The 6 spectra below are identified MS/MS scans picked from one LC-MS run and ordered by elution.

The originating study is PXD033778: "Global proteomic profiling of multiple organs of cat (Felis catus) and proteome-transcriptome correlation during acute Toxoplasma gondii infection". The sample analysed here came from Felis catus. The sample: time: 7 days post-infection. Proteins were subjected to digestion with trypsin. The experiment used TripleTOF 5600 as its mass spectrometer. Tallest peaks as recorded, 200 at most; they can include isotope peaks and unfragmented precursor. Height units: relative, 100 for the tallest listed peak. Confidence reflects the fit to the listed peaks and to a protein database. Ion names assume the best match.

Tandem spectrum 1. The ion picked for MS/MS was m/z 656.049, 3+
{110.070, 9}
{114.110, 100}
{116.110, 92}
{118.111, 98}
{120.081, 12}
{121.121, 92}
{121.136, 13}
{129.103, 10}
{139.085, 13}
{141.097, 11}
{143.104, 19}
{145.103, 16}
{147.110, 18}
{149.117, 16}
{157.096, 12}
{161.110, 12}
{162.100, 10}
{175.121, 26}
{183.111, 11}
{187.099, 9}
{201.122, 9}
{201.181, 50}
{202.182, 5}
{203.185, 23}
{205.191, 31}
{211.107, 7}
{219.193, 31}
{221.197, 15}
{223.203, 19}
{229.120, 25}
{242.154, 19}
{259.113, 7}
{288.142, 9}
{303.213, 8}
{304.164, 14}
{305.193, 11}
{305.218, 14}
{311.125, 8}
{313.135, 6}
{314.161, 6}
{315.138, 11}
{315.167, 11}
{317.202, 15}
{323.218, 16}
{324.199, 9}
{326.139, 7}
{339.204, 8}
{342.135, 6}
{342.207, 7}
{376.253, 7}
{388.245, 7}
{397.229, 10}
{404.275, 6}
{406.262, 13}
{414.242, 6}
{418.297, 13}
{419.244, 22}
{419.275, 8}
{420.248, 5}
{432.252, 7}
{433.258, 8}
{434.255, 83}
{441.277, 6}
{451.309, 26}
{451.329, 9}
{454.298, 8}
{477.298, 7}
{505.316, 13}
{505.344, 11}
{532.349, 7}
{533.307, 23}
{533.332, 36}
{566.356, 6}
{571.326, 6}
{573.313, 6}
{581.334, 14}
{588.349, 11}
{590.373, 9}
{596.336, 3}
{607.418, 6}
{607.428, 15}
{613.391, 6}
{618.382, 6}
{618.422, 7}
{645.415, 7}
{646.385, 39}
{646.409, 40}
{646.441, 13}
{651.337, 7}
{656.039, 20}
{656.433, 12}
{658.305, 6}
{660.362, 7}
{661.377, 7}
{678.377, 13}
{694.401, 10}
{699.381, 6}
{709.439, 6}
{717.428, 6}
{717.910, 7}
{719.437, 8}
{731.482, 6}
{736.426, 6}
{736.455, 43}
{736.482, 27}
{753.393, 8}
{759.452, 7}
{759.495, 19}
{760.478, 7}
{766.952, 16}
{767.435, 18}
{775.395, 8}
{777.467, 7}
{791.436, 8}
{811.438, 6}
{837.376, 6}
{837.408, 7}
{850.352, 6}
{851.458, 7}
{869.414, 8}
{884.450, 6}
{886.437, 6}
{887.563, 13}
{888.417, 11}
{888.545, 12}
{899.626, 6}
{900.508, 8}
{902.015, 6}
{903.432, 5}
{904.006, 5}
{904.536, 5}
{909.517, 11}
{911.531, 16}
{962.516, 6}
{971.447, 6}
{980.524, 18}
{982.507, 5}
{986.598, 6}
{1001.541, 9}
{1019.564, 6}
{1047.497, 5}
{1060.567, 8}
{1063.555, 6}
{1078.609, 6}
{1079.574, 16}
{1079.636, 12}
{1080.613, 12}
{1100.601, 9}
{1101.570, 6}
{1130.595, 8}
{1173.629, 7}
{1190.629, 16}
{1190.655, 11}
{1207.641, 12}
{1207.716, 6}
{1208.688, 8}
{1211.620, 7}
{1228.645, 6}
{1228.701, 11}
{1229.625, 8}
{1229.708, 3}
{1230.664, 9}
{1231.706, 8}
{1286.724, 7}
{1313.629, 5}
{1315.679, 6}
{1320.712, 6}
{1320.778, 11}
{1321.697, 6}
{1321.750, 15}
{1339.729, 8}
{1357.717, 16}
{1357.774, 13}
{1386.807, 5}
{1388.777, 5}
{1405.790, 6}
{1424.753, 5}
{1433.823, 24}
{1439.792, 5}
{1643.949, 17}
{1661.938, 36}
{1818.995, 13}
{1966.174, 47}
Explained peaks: 607.428 is y2; 736.455 is y3; 980.524 is y5; 1207.641 is y7; 1433.823 is y9; 717.428 is y9++; 766.952 is y10++; 434.255 is b1; 533.332 is b2; 646.409 is b3; 759.495 is b4; 887.563 is b5; 1230.664 is b8; 719.437 is y3-NH3; 962.516 is y5-H2O; 1190.629 is y7-NH3; 406.262 is a1; 618.422 is a3; 114.110 is reporter ion; 116.110 is reporter ion; 118.111 is reporter ion; 121.121 is reporter ion
ID: (itraq8)-EVLLQVEDERK(itraq8), probability 99%
Calculated mass: 1965.1356 Da

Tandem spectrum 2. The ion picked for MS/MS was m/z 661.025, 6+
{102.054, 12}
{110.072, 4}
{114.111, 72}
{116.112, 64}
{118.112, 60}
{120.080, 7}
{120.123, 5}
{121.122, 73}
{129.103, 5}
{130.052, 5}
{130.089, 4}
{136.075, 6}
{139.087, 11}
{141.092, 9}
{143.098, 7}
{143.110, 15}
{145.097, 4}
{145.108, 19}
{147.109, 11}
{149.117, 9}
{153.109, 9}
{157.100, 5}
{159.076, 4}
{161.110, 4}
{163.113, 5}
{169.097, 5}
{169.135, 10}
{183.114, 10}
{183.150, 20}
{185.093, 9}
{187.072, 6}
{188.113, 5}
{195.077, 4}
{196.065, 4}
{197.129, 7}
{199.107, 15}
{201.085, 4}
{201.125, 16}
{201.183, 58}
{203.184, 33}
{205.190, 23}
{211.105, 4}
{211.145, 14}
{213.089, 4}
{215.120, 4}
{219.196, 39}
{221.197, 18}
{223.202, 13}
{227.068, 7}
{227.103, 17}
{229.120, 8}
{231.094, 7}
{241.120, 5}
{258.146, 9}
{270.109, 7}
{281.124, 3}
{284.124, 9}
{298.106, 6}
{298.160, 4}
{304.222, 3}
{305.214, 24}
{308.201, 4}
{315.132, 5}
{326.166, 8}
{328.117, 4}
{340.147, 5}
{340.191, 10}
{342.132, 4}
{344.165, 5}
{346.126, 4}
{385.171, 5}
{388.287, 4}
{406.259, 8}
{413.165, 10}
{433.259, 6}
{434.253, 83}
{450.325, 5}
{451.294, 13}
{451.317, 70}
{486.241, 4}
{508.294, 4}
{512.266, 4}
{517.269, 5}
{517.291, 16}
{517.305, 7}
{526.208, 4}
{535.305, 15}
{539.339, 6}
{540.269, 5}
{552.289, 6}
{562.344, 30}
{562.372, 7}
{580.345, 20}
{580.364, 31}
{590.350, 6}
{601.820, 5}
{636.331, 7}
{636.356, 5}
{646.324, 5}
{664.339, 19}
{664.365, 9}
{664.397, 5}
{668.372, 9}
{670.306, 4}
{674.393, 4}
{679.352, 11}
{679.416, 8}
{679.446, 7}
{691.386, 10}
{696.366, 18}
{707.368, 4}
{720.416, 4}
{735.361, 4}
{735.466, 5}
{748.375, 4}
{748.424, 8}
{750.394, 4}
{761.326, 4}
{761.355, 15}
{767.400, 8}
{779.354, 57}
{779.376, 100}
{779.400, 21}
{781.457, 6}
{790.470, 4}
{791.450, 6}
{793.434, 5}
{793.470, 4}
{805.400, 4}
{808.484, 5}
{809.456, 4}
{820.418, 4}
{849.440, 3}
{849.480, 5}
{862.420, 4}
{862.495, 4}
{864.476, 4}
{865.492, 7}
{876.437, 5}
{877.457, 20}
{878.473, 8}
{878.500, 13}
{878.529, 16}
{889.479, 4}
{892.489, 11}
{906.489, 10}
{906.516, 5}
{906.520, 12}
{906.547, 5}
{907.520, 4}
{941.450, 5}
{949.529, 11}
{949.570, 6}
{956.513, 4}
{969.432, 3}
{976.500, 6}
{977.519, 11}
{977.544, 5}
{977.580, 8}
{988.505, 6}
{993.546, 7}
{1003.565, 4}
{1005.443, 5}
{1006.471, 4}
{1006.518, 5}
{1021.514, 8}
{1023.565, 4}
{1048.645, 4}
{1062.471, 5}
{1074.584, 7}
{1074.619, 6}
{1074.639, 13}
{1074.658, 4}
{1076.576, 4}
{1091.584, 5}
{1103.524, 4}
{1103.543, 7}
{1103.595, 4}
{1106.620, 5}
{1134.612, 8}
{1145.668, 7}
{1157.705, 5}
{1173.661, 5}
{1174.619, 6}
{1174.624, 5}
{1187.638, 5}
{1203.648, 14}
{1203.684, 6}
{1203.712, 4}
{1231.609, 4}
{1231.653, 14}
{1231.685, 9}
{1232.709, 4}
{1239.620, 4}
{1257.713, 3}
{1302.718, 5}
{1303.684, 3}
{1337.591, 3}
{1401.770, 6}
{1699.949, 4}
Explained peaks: 451.317 is y1; 580.364 is y2; 679.416 is y3; 808.484 is y4; 1699.949 is y12; 434.253 is b1; 535.305 is b2; 664.339 is b3; 779.376 is b4; 876.437 is b5; 1062.471 is b7; 941.450 is b11++; 1231.609 is b17++; 562.344 is y2-H2O; 790.470 is y4-H2O; 791.450 is y4-NH3; 517.291 is b2-H2O; 646.324 is b3-H2O; 761.355 is b4-H2O; 406.259 is a1; 636.356 is a3; 284.124 is internal PEG; 342.132 is internal EDP; 346.126 is internal TED; 413.165 is internal PEGE; 696.366 is internal PLEAER; 102.054 is Imm-E; 305.214 is cleaved tag; 114.111 is reporter ion; 116.112 is reporter ion; 118.112 is reporter ion; 121.122 is reporter ion
ID: (itraq8)-ETEDPEGEEK(itraq8)EVAPLEAERPLPVEVEK(itraq8), probability 90%
Calculated mass: 3960.0984 Da

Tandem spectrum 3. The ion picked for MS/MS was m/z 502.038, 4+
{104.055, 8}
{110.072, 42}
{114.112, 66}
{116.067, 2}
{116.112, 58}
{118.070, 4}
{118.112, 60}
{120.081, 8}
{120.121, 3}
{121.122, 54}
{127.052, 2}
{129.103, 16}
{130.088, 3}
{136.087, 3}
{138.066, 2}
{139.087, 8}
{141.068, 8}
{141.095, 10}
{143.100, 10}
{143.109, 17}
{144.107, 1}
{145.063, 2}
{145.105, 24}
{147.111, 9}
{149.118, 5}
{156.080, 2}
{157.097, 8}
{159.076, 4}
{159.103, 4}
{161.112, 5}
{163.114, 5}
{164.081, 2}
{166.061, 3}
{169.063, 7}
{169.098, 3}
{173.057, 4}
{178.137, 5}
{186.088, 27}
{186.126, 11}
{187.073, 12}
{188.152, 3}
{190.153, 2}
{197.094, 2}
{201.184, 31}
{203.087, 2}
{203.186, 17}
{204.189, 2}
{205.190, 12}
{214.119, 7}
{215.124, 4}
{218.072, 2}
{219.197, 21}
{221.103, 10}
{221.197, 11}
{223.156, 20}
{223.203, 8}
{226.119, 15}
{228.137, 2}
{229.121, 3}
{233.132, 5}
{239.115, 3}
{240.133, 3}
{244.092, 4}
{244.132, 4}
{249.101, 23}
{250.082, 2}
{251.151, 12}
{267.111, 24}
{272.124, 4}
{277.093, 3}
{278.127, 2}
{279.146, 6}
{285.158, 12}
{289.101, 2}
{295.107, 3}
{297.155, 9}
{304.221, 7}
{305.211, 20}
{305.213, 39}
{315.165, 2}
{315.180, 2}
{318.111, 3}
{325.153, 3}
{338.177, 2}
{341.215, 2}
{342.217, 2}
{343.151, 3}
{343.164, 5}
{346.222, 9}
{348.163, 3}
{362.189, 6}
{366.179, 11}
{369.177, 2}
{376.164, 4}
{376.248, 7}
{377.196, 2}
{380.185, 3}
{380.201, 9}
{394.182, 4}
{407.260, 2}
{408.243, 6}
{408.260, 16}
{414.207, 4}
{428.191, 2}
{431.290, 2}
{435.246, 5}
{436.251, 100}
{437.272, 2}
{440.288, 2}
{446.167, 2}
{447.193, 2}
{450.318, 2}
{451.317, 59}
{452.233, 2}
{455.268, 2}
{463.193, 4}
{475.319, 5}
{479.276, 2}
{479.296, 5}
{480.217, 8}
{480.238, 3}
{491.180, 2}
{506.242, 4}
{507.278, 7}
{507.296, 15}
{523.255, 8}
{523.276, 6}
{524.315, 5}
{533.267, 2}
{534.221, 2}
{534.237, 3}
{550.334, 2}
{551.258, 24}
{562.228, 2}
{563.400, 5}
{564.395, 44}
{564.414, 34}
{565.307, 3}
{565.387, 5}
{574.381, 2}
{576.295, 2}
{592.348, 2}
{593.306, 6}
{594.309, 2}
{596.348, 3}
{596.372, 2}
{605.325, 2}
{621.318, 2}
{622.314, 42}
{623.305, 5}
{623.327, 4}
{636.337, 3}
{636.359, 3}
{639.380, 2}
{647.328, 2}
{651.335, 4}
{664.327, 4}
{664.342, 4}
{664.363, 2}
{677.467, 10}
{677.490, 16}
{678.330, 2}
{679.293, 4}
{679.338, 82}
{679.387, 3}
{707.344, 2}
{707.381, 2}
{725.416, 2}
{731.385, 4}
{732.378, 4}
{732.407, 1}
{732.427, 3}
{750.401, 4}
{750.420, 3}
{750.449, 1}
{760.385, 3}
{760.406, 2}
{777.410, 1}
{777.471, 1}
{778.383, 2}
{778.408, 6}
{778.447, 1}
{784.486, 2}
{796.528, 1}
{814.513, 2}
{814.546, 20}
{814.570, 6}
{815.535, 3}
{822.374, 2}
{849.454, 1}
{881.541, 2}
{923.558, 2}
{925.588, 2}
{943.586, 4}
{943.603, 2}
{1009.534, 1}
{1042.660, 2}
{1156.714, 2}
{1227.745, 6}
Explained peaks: 451.317 is y1; 564.395 is y2; 677.490 is y3; 814.546 is y4; 943.586 is y5; 1042.660 is y6; 1156.714 is y7; 1227.745 is y8; 436.251 is b1; 507.296 is b2; 622.314 is b3; 679.338 is b4; 778.408 is b5; 849.454 is b6; 925.588 is y5-H2O; 760.385 is b5-H2O; 408.260 is a1; 479.296 is a2; 228.137 is internal GVA; 244.092 is internal ADG; 272.124 is internal DGV; 285.158 is internal VAN; 325.153 is internal NVE-H2O; 343.164 is internal NVE; 366.179 is internal VEH; 480.217 is internal NVEH; 104.055 is Imm-M; 110.072 is Imm-H; 305.213 is cleaved tag; 114.112 is reporter ion; 116.112 is reporter ion; 118.112 is reporter ion; 120.121 is reporter ion; 121.122 is reporter ion
ID: (itraq8)-MADGVANVEHILK(itraq8), probability 99%
Calculated mass: 2004.1288 Da

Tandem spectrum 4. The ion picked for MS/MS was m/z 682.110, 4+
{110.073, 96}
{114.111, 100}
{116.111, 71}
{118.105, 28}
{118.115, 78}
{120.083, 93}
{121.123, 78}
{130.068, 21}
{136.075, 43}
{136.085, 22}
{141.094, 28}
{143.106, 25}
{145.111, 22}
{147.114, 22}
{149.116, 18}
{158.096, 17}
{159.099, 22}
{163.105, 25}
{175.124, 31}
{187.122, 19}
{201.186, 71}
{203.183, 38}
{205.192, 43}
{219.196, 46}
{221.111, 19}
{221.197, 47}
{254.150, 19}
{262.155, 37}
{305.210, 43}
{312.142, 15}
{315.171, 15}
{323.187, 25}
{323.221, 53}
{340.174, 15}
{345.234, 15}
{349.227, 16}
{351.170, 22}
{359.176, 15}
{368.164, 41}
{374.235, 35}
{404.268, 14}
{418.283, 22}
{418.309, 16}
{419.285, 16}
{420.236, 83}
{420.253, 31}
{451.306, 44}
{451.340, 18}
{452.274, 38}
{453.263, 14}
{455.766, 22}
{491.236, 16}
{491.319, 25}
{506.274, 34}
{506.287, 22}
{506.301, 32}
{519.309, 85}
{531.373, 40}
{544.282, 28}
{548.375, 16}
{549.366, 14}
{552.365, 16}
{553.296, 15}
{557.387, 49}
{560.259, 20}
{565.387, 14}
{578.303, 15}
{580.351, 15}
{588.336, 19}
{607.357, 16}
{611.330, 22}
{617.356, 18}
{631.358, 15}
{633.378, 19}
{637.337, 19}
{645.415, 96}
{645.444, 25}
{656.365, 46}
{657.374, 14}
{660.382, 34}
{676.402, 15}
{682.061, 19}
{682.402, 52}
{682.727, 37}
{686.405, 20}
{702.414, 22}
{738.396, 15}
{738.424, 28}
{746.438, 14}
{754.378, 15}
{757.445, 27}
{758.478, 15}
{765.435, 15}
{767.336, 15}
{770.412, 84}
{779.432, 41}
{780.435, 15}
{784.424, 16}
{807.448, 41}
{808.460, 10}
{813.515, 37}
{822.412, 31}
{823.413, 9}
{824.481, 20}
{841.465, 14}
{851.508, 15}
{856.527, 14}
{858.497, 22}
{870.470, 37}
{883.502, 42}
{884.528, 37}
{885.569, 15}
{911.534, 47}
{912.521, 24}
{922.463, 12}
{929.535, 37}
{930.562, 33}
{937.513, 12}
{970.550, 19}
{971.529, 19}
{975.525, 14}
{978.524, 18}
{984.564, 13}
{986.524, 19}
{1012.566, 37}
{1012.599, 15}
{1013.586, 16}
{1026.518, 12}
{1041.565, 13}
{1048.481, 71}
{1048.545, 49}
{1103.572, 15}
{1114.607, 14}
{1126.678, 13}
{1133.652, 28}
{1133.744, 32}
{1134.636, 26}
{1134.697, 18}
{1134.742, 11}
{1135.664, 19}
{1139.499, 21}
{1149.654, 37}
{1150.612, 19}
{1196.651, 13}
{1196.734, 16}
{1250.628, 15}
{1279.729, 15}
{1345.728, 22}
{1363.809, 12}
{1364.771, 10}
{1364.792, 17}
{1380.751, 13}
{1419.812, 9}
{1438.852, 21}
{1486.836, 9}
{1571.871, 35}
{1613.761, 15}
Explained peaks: 557.387 is y5; 757.445 is y7; 858.497 is y8; 929.535 is y9; 738.396 is y13++; 978.524 is y17++; 420.236 is b1; 519.309 is b2; 656.365 is b3; 770.412 is b4; 883.502 is b5; 1103.572 is b7; 1250.628 is b8; 841.465 is y8-NH3; 911.534 is y9-H2O; 912.521 is y9-NH3; 1026.518 is y18-H2O++; 491.319 is a2; 110.073 is Imm-H; 136.075 is Imm-Y; 305.210 is cleaved tag; 114.111 is reporter ion; 116.111 is reporter ion; 118.105 is reporter ion; 118.115 is reporter ion; 121.123 is reporter ion; 657.374 is b3 isotope
ID: (itraq8)-DVHNIYGFYVHM(ox)ATAEGLVLR, probability 90%
Calculated mass: 2724.4001 Da

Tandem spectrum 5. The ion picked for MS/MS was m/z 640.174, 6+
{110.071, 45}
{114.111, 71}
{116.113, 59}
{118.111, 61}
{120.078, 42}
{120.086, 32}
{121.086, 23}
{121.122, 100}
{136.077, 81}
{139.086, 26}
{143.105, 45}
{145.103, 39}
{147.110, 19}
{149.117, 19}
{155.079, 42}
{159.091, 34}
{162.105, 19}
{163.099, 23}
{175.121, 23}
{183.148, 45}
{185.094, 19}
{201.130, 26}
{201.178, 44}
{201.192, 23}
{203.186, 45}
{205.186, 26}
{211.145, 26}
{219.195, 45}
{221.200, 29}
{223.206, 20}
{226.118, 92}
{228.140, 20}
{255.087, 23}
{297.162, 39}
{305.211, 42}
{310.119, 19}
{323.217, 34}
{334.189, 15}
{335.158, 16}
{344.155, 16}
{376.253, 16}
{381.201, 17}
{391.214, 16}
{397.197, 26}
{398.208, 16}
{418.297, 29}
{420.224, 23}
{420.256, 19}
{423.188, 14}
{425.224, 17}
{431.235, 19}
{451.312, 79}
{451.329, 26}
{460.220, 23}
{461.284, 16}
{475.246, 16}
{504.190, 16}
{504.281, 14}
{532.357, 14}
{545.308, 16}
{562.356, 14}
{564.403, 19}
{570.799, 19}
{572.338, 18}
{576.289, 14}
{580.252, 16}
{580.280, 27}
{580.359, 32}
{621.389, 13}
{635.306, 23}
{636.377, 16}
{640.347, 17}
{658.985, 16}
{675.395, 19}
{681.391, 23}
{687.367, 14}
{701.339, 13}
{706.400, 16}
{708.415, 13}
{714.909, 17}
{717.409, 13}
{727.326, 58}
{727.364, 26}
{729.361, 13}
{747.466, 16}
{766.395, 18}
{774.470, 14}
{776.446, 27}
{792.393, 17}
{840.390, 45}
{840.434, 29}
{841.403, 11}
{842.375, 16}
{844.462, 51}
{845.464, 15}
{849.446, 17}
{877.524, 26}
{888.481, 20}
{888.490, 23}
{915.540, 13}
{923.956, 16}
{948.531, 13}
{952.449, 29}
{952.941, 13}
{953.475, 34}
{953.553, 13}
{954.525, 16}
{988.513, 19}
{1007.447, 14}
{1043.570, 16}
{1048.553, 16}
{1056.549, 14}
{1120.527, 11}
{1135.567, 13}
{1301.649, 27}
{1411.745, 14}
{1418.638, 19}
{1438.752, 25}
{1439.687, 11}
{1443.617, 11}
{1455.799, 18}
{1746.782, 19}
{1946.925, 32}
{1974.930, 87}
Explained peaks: 451.312 is y1; 580.359 is y2; 844.462 is y4; 1043.570 is y7; 580.280 is b2; 727.326 is b3; 840.434 is b4; 1301.649 is b8; 923.956 is b13++; 952.449 is b14++; 635.306 is b14+++; 1974.930 is b15; 658.985 is b15+++; 562.356 is y2-H2O; 675.395 is y10-NH3++; 226.118 is internal GAP; 460.220 is internal PGAAY; 110.071 is Imm-H; 136.077 is Imm-Y; 305.211 is cleaved tag; 114.111 is reporter ion; 116.113 is reporter ion; 118.111 is reporter ion; 121.122 is reporter ion; 845.464 is y4 isotope
ID: (itraq8)-DC(cam)FIIYQGHHGDVGAPIADVILPGAAYTEK(itraq8), probability 90%
Calculated mass: 3834.9865 Da

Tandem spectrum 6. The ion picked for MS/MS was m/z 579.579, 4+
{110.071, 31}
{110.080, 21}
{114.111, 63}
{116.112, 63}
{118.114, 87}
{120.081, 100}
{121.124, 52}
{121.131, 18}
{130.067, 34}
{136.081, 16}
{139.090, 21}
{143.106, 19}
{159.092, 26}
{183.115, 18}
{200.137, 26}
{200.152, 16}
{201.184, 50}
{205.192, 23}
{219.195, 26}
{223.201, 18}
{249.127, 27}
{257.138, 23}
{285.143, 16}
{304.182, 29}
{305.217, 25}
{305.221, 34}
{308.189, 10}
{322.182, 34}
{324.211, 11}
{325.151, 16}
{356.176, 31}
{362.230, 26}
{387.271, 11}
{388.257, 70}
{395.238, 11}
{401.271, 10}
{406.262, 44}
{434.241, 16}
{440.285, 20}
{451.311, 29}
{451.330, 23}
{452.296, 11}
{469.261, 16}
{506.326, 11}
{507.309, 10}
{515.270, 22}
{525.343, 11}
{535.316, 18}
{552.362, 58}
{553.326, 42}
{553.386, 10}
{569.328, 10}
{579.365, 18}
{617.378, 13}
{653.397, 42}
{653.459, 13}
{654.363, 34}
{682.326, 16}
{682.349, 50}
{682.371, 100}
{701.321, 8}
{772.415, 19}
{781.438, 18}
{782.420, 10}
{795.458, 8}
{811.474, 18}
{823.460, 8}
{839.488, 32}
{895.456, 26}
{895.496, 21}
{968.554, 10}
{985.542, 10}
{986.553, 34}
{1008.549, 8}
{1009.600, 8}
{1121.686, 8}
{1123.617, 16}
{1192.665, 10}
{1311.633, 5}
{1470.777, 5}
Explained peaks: 451.311 is y1; 552.362 is y2; 653.397 is y3; 839.488 is y4; 986.553 is y5; 1123.617 is y6; 654.363 is y8++; 406.262 is b1; 553.326 is b2; 682.371 is b3; 781.438 is b4; 895.496 is b5; 1008.549 is b6; 1192.665 is b8; 968.554 is y5-H2O; 535.316 is b2-H2O; 525.343 is a2; 440.285 is internal VNIL; 110.071 is Imm-H; 159.092 is Imm-W; 114.111 is reporter ion; 116.112 is reporter ion; 118.114 is reporter ion
ID: (itraq8)-TFEVNILAHFWTTK(itraq8), probability 99%
Calculated mass: 2314.2935 Da